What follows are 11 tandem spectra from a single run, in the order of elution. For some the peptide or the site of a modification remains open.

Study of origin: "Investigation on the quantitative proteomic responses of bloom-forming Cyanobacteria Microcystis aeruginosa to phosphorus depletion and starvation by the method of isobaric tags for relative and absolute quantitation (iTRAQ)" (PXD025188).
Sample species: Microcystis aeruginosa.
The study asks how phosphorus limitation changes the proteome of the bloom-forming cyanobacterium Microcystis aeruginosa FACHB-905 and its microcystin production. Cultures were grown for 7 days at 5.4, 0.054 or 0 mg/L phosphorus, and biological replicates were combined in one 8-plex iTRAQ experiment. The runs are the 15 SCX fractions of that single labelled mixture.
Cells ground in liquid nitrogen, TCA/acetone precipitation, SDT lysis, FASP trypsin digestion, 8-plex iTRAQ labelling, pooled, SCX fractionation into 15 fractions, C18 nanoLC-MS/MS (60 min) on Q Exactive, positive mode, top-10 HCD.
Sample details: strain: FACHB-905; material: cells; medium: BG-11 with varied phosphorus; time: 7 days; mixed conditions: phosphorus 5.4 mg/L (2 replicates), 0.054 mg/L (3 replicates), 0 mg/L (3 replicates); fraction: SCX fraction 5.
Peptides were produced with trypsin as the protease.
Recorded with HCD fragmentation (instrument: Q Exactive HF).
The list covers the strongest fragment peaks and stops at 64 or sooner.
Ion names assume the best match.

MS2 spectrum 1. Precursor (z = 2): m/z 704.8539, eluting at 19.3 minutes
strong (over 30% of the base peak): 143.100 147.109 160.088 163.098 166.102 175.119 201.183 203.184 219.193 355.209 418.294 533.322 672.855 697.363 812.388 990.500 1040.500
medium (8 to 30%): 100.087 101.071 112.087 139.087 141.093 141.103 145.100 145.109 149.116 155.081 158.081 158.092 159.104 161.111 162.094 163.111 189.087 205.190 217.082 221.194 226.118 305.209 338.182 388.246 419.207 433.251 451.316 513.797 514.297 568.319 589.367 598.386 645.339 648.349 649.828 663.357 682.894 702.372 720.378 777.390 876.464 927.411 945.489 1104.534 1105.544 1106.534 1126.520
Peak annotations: y1 +R = 175.119; y3 +PM[Oxidation] = 419.207; b1 +[iTRAQ8plex]-L = 418.294; b2 +D = 533.322; b3 +N[Deamidated] = 648.349; b4 +E = 777.390; b5 +V = 876.464; b6 +N = 990.500; y1-NH3 = 158.092; y3-CH4SO = 355.209; y5-CH4SO = 568.319; y6-CH4SO = 697.363; y7-CH4SO = 812.388; y8-CH4SO = 927.411; prec-CH4SO++ = 672.855; imm(R-NH3) = 112.087; whole tag = 305.209
Peptide call: [iTRAQ8plex]-LDN[Deamidated]EVNPM[Oxidation]R
Certainty: 99%
Also possible: none
Mods: an iTRAQ 8-plex tag on the N-terminus, deamidation on N3 and oxidation on M8; Calculated mass: 1407.6971 Da; Intensity explained: 34%; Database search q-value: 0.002; Neutral mass: 1407.693 Da; Residues whose order the peaks leave open: P7-M8

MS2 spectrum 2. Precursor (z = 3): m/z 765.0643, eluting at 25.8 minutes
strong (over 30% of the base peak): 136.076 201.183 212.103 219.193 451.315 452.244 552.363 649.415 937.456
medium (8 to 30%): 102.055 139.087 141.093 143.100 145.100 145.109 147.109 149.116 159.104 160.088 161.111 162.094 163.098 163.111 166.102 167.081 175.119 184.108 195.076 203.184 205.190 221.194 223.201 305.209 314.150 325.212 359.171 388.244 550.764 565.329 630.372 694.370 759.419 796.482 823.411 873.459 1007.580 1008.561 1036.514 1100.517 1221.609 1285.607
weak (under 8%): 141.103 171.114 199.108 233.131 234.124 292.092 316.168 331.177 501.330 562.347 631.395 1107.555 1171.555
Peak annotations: y1 +K[iTRAQ8plex] = 451.315; y2 +T = 552.363; y3 +P = 649.415; y3++ = 325.212; y4 +F = 796.482; y6 +PN = 1007.580; b1 +[iTRAQ8plex]-M[Oxidation] = 452.244; b2 +L = 565.329; b3 +E = 694.370; b4 +E = 823.411; b5 +N = 937.456; b6 +Y = 1100.517; b7 +A = 1171.555; b8 +N = 1285.607; b2-CH4SO = 501.330; b3-CH4SO = 630.372; b4-CH4SO = 759.419; b5-CH4SO = 873.459; b6-CH4SO = 1036.514; b7-CH4SO = 1107.555; int. PNF = 359.171; imm(E) = 102.055; imm(Y) = 136.076; whole tag = 305.209
Peptide call: [iTRAQ8plex]-M[Oxidation]LEENYANPNFPTK[iTRAQ8plex] at M+1
Certainty: 95%
Also possible: none
Mods: an iTRAQ 8-plex tag on the N-terminus, oxidation on M1 and an iTRAQ 8-plex tag on K14; Calculated mass: 2291.1717 Da; Intensity explained: 46%; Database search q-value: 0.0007; Neutral mass: 2292.171 Da (M+1 peak); Residues whose order the peaks leave open: P9-N10

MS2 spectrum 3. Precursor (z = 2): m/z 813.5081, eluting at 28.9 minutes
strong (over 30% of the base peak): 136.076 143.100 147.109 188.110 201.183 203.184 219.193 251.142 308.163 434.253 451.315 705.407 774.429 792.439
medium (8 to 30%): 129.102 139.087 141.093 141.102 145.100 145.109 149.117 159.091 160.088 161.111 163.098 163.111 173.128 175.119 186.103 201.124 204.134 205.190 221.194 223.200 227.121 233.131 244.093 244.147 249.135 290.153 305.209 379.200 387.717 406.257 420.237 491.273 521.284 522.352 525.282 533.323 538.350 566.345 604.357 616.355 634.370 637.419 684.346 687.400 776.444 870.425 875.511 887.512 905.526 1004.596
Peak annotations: y1 +K[iTRAQ8plex] = 451.315; y3 +SV = 637.419; b1 +[iTRAQ8plex]-E = 434.253; b2 +G = 491.273; b3 +L = 604.357; b4 +T = 705.407; b5 +A = 776.444; b6 +V = 875.511; b4-H2O = 687.400; a1 = 406.257; whole tag = 305.209
Peptide call: [iTRAQ8plex]-EGLTAVISVK[iTRAQ8plex] at M+1
Certainty: 99%
Also possible: none
Mods: an iTRAQ 8-plex tag on the N-terminus and an iTRAQ 8-plex tag on K10; Calculated mass: 1624.0021 Da; Intensity explained: 21%; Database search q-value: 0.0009; Neutral mass: 1625.002 Da (M+1 peak); Residues whose order the peaks leave open: S8-V9

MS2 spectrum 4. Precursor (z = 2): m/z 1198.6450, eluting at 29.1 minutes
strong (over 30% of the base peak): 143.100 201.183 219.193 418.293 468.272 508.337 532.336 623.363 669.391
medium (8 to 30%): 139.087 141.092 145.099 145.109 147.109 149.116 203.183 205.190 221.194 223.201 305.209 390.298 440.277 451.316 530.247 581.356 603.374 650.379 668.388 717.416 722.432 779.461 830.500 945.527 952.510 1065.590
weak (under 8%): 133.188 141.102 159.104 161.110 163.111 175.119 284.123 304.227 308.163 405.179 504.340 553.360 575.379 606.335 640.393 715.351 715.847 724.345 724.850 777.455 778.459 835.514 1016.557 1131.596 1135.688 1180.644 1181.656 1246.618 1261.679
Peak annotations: y1 +K[iTRAQ8plex] = 451.316; y2 +G = 508.337; y3 +N[Deamidated] = 623.363; y4 +V = 722.432; y5 +I = 835.514; b1 +[iTRAQ8plex]-L = 418.293; b2 +N = 532.336; b3 +A = 603.374; b4 +N = 717.416; b5 +I = 830.500; b6 +D = 945.527; b7 +A = 1016.557; b8 +D = 1131.596; b9 +D = 1246.618; y3-NH3 = 606.335; a1 = 390.298; a2 = 504.340; a3 = 575.379; whole tag = 305.209
Peptide call: [iTRAQ8plex]-LNANIDADDNSLIVN[Deamidated]GK[iTRAQ8plex] at M+1
Certainty: 85%
Also possible: [iTRAQ8plex]-LNANIDADDN[Deamidated]SLIVN[Deamidated]GK[iTRAQ8plex], 5%
The 1 Da shift has two readings: isotope or deamidation.
Mods: an iTRAQ 8-plex tag on the N-terminus, deamidation on N15 and an iTRAQ 8-plex tag on K17; Calculated mass: 2394.2852 Da; Intensity explained: 39%; Neutral mass: 2395.275 Da (M+1 peak); Residues whose order the peaks leave open: N10-L12

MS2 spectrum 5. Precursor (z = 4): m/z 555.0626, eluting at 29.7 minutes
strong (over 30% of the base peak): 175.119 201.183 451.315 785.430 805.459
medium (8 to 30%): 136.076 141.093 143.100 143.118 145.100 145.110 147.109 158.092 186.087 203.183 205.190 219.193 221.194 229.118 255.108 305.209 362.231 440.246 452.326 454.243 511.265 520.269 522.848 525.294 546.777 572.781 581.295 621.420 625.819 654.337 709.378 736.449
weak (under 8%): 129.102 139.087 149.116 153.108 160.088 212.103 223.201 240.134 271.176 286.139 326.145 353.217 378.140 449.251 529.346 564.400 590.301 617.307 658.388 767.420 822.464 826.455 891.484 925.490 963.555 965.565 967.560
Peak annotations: y1 +K[iTRAQ8plex] = 451.315; y2 +I = 564.400; y3 +G = 621.420; y4 +D = 736.449; b1 +[iTRAQ8plex]-G = 362.231; b2 +Y = 525.294; b3 +Q[Deamidated] = 654.337; b4 +L = 767.420; b6 +SA = 925.490; int. LDG = 286.139; imm(Y) = 136.076; whole tag = 305.209
Peptide call: [iTRAQ8plex]-GYQ[Deamidated]LSANASAVLDGIK[iTRAQ8plex] at M+1
Certainty: 90%
Also possible: none
Mods: an iTRAQ 8-plex tag on the N-terminus, deamidation on Q3 and an iTRAQ 8-plex tag on K16; Calculated mass: 2215.2310 Da; Intensity explained: 28%; Neutral mass: 2216.221 Da (M+1 peak); Residues whose order the peaks leave open: S5-A6, N7-L12

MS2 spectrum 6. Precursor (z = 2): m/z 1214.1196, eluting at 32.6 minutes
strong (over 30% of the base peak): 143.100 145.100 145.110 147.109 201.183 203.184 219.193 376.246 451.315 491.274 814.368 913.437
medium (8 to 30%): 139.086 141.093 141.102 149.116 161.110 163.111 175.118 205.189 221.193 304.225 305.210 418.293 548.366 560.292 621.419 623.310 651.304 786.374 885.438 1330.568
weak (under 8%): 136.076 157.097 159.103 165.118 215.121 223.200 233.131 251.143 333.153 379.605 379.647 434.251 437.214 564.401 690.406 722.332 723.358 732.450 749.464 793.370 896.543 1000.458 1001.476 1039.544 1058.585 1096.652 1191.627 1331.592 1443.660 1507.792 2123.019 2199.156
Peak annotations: y1 +K[iTRAQ8plex] = 451.315; y2 +L = 564.401; y3 +G = 621.419; y4 +Q = 749.464; y5 +F = 896.543; y7 +LS = 1096.652; b1 +[iTRAQ8plex]-A = 376.246; b2 +D = 491.274; b3 +C[Carbamidomethyl] = 651.304; b4 +Y = 814.368; b5 +V = 913.437; b6 +S = 1000.458; b9 +TND = 1330.568; b10 +L = 1443.660; y4-NH3 = 732.450; a3 = 623.310; a4 = 786.374; a5 = 885.438; int. FQG = 333.153; imm(Y) = 136.076; whole tag = 305.210
Peptide call: [iTRAQ8plex]-ADC[Carbamidomethyl]YVSTNDLSFQGLK[iTRAQ8plex] at M+1
Certainty: 99%
Also possible: none
Mods: an iTRAQ 8-plex tag on the N-terminus, carbamidomethylation on C3 and an iTRAQ 8-plex tag on K16; Calculated mass: 2425.2409 Da; Intensity explained: 44%; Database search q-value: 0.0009; Neutral mass: 2426.225 Da (M+1 peak); Residues whose order the peaks leave open: T7-D9

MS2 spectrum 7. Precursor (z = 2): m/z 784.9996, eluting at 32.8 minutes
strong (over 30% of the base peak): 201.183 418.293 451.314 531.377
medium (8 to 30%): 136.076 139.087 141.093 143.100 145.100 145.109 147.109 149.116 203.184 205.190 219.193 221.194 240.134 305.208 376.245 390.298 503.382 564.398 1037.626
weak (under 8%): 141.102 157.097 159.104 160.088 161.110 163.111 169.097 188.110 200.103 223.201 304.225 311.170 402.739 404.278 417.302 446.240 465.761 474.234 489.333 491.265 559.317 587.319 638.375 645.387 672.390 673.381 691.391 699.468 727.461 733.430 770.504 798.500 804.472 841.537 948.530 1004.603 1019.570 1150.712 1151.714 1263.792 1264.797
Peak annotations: y1 +K[iTRAQ8plex] = 451.314; y2 +L = 564.398; y3 +Y = 727.461; y4 +A = 798.500; y7 +PAA = 1037.626; y8 +L = 1150.712; b1 +[iTRAQ8plex]-L = 418.293; b2 +L = 531.377; b4 +PA = 699.468; b5 +A = 770.504; b6 +A = 841.537; b7 +Y = 1004.603; a1 = 390.298; a2 = 503.382; int. PAA = 240.134; int. PAAA = 311.170; int. PAAAY = 474.234; int. PAAAYL = 587.319; imm(Y) = 136.076; whole tag = 305.208; y8 isotope = 1151.714
Peptide call: [iTRAQ8plex]-LLPAAAYLK[iTRAQ8plex] at M+1
Certainty: 99%
Also possible: none
Mods: an iTRAQ 8-plex tag on the N-terminus and an iTRAQ 8-plex tag on K9; Calculated mass: 1566.9959 Da; Intensity explained: 47%; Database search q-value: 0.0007; Neutral mass: 1567.985 Da (M+1 peak); Residues whose order the peaks leave open: P3-A4

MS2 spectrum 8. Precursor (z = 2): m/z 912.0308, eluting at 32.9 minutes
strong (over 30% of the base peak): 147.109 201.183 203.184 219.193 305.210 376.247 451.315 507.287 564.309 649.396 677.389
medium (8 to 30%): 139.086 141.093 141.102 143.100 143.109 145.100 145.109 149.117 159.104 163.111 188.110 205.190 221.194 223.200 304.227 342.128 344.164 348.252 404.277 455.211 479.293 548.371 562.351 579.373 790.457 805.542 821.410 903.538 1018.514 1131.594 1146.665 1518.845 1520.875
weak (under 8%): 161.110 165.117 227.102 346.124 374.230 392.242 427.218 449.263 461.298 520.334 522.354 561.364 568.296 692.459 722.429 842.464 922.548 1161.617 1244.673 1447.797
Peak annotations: y1 +K[iTRAQ8plex] = 451.315; y2 +P = 548.371; b1 +[iTRAQ8plex]-V = 404.277; b2 +G = 461.298; b6 = 821.410; b10 = 1161.617; whole tag = 305.210
Peptide call: [iTRAQ8plex]-VGGMGDVIGALPK[iTRAQ8plex] at M+1
Certainty: 50%
Also possible: [iTRAQ8plex]-SMSHTGIIVAAK[iTRAQ8plex], 15%
Another sequence also explains some of the peaks.
Neutral mass: 1822.047 Da (M+1 peak)

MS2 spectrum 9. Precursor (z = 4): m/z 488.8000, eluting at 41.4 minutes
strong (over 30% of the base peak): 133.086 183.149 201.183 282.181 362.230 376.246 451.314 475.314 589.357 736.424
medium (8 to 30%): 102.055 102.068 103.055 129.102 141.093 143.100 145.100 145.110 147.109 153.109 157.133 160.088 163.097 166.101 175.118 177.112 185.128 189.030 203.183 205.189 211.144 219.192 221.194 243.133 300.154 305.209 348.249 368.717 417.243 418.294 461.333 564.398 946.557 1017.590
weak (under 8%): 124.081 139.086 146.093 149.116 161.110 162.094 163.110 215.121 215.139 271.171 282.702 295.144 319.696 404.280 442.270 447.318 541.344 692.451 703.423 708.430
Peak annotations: y1 +K[iTRAQ8plex] = 451.314; y2 +L = 564.398; y2++ = 282.702; y4 +GA = 692.451; b1 +[iTRAQ8plex]-G = 362.230; b2 +I = 475.314; b3 +N = 589.357; b4 +F = 736.424; b6 +PI = 946.557; b7 +A = 1017.590; a2 = 447.318; a4 = 708.430; int. PIA = 282.181; int. LEG = 300.154; imm(E) = 102.055; whole tag = 305.209
Peptide call: [iTRAQ8plex]-GINFPIALEGALK[iTRAQ8plex] at M+1
Certainty: 99%
Also possible: none
Mods: an iTRAQ 8-plex tag on the N-terminus and an iTRAQ 8-plex tag on K13; Calculated mass: 1950.1764 Da; Intensity explained: 37%; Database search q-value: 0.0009; Neutral mass: 1951.171 Da (M+1 peak); Residues whose order the peaks leave open: P5-I6, L8-E9, G10-A11

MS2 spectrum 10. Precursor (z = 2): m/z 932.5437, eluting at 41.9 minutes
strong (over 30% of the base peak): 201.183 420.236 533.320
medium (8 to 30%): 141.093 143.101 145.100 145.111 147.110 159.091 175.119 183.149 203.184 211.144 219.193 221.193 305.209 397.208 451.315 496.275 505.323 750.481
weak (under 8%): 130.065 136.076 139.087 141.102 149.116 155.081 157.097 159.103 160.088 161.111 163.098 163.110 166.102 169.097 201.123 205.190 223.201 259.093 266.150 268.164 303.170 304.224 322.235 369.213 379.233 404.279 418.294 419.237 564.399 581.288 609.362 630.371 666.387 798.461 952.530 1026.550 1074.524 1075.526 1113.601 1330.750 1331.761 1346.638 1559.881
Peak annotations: y1 +K[iTRAQ8plex] = 451.315; y2 +L = 564.399; y3 +W = 750.481; y5 +SD = 952.530; y9 = 1330.750; b1 +[iTRAQ8plex]-D = 420.236; b2 +L = 533.320; b3 +P = 630.371; b5 +PA = 798.461; b8 +ISD = 1113.601; a2 = 505.323; int. PPA = 266.150; int. PAIS = 369.213; int. LPPA = 379.233; int. PPAISD = 581.288; imm(W) = 159.091; whole tag = 305.209; y9 isotope = 1331.761
Peptide call: [iTRAQ8plex]-DLPPAISDWLK[iTRAQ8plex] at M+1
Certainty: 99%
Also possible: none
Mods: an iTRAQ 8-plex tag on the N-terminus and an iTRAQ 8-plex tag on K11; Calculated mass: 1862.0763 Da; Intensity explained: 43%; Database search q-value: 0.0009; Neutral mass: 1863.073 Da (M+1 peak); Residues whose order the peaks leave open: P4-A5, S7-D8

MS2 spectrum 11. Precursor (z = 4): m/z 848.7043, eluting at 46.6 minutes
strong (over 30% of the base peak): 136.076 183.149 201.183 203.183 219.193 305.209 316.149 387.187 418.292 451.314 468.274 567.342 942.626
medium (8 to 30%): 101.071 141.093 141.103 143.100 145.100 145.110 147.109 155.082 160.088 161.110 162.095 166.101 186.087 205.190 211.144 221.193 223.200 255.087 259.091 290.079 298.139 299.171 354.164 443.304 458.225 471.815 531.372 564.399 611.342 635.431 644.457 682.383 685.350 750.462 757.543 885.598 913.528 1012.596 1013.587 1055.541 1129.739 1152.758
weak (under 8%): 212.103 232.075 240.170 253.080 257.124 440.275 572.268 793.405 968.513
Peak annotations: y1 +K[iTRAQ8plex] = 451.314; y2 +C[Carbamidomethyl] = 611.342; y3 +A = 682.383; y6 +GTQ = 968.513; y7 +S = 1055.541; b1 +[iTRAQ8plex]-I = 418.292; b2 +L = 531.372; b3 +I = 644.457; b4 +L = 757.543; b6 +GA = 885.598; b7 +G = 942.626; b9 +PI = 1152.758; y4-NH3 = 793.405; int. GAG = 186.087; int. GQA = 257.124; int. IGQ = 299.171; imm(Q) = 101.071; imm(Y) = 136.076; whole tag = 305.209
Peptide call: [iTRAQ8plex]-ILILGAGPIVIGQAC[Carbamidomethyl]EFDYSGTQAC[Carbamidomethyl]K[iTRAQ8plex] at M+2
Certainty: 85%
Also possible: [iTRAQ8plex]-ILILGAGPIVIGQ[Deamidated]AC[Carbamidomethyl]EFDYSGTQAC[Carbamidomethyl]K[iTRAQ8plex] at M+1, 5%
The 1 Da shift has two readings: isotope or deamidation.
Mods: an iTRAQ 8-plex tag on the N-terminus, carbamidomethylation on C15, carbamidomethylation on C25 and an iTRAQ 8-plex tag on K26; Calculated mass: 3388.7984 Da; Intensity explained: 36%; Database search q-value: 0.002; Neutral mass: 3390.788 Da (M+2 peak); Residues whose order the peaks leave open: G5-A6, P8-I9, V10-Y19, G21-Q23